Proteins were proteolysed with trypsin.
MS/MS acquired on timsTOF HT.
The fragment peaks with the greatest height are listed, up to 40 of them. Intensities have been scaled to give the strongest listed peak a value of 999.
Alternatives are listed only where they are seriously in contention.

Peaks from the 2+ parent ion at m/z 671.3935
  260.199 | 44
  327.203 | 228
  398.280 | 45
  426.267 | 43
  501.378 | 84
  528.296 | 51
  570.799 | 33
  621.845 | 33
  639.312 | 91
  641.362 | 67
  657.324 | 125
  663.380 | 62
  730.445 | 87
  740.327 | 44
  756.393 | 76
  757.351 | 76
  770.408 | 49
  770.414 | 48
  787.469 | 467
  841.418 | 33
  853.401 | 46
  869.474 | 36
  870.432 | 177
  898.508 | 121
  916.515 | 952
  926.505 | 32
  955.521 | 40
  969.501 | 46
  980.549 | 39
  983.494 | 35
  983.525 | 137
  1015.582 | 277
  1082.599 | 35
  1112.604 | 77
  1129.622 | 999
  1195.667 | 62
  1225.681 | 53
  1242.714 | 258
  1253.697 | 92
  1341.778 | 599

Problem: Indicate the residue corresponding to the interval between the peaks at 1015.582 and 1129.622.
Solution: The gap is 114.040, which matches asparagine (N), residue mass 114.043.

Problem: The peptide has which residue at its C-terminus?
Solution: Lysine (K)

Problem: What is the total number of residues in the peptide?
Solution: It has 12 residues.

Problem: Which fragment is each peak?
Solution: 260.199 = y2 +LK, 501.378 = y4 +KI, 730.445 = y6 +ND, 787.469 = y7 +G, 916.515 = y8 +E, 1015.582 = y9 +V, 1129.622 = y10 +N, 1242.714 = y11 +I, 621.845 = y11 2+, 327.203 = b3 +VIN, 426.267 = b4 +V, 841.418 = b8, 969.501 = b9 +K, 1082.599 = b10 +I, 1195.667 = b11 +L, 898.508 = y8-H2O, 1112.604 = y10-NH3, 1225.681 = y11-NH3, 398.280 = a4, 1341.778 = precursor

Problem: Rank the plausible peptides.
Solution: VINVEGNDKILK [confident]

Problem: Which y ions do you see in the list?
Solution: y2, y4, y6, y7, y8, y9, y10 and y11.

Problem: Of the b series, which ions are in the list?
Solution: b3, b4, b8, b9, b10 and b11.